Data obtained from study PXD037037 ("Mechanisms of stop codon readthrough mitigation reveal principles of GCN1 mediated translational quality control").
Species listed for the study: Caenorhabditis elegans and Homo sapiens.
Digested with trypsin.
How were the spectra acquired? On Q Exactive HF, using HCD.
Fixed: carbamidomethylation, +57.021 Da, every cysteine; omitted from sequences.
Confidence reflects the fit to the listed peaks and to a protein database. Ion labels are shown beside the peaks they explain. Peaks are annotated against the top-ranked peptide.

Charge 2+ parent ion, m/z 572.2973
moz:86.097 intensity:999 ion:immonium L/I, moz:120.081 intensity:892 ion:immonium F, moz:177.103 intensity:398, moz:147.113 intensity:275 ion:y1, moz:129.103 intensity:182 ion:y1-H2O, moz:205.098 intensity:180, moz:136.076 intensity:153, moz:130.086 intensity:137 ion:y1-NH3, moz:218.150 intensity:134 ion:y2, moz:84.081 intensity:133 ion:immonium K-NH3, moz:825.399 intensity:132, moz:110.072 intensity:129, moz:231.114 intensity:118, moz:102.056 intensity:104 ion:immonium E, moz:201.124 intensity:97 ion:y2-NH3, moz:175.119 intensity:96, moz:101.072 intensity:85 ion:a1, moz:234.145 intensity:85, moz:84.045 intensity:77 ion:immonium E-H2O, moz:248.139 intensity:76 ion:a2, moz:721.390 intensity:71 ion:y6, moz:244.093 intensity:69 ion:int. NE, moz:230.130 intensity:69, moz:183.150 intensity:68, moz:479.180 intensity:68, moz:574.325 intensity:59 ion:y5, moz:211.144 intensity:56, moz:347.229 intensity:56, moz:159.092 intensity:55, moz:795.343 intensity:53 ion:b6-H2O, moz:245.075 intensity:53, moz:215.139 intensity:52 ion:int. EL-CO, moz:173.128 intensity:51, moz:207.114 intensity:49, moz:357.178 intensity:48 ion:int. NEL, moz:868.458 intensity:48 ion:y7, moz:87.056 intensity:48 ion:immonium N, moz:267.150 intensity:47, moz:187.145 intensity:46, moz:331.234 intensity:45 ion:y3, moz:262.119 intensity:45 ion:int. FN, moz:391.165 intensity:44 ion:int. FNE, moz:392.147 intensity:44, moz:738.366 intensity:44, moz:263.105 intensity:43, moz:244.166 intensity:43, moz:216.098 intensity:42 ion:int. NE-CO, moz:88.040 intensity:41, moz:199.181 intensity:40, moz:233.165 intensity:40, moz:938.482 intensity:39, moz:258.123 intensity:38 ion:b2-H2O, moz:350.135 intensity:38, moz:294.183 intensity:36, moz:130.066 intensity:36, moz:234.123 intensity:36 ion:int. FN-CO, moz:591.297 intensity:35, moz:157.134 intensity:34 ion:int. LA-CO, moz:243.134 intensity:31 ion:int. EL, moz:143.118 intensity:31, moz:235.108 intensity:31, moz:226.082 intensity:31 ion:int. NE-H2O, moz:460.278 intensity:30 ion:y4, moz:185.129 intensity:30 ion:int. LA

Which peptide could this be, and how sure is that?
1. QFFFNELAK (0.99)
Probable second peptide in the scan: GFLSFDEISK/2 at m/z 571.79, with b2 205.098, y2 234.145, y3 347.229, y5 591.297, y6 738.366, y7 825.399, y8 938.482